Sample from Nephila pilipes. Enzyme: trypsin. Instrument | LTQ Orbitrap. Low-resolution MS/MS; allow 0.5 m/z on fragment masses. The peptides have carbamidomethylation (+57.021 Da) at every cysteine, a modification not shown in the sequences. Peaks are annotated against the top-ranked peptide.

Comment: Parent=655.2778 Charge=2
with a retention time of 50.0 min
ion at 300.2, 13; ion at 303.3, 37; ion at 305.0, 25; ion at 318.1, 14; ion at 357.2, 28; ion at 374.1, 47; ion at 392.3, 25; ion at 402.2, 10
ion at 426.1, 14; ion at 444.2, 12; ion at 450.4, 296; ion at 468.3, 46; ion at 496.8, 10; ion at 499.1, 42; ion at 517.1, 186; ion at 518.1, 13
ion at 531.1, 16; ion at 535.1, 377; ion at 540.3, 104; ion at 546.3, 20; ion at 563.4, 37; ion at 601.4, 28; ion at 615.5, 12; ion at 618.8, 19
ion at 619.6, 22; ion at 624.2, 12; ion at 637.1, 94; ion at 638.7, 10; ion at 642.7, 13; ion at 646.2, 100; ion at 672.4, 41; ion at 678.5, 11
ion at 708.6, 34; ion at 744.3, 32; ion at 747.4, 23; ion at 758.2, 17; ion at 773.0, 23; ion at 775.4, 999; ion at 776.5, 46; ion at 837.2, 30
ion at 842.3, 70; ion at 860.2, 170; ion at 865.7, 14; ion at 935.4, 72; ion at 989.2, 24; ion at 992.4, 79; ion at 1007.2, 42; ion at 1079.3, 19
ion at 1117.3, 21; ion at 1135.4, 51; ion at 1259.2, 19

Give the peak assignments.
775.4 y6, 535.1 b5, 450.4 y3, 517.1 b5-H2O, 860.2 b8, 540.3 y9++, 646.2 precursor-H2O++, 992.4 y8, 935.4 y7, 842.3 b8-H2O, 1135.4 b10, 776.5 y6 M+1, 468.3 y7++, 1007.2 b9, 563.4 y4, 303.3 y2, 357.2 b4-H2O, 989.2 b9-H2O, 747.4 b7, 1117.3 b10-H2O, 546.3 y4-NH3, 518.1 b5-H2O M+1

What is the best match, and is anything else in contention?
DDSGCPDIFQR [0.99]

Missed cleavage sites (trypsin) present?
There are none.

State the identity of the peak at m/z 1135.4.
The ion at m/z 1135.4 is b10, corresponding to the first 10 residues (DDSGCPDIFQ), charge 1+.